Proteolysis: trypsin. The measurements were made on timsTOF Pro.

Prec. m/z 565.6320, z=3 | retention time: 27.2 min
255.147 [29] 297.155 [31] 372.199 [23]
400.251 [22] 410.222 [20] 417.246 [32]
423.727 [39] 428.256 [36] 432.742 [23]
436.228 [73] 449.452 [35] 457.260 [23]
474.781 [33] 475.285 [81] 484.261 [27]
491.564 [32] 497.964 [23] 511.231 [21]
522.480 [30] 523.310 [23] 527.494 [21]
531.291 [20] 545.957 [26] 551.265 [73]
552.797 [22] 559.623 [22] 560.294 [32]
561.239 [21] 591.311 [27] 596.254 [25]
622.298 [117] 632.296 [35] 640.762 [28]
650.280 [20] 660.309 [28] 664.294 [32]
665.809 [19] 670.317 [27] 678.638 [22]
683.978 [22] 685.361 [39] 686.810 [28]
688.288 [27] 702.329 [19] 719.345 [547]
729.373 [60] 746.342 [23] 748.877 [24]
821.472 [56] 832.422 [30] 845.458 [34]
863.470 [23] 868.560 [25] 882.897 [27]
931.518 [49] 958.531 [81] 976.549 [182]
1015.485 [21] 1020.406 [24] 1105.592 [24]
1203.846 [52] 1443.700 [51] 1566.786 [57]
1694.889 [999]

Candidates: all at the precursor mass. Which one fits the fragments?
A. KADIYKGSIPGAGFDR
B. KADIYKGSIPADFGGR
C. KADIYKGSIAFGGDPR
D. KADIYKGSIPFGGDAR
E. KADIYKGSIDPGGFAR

The answer is KADIYKGSIPADFGGR, option B.

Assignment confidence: 99%
Interpreted peaks:
p+	1694.889
y7+	719.345
b9+	976.549
y6+	622.298
b9-H2O+	958.531
y4+	436.228
y5+	551.265
y15+	1566.786
b8-NH3++	423.727
b4+	428.256
b8-H2O+	845.458
b3-H2O+	297.155
y8+	832.422
b5+	591.311
b8+	863.470
p-H2O+++	559.623
y11++	552.797
y7-NH3+	702.329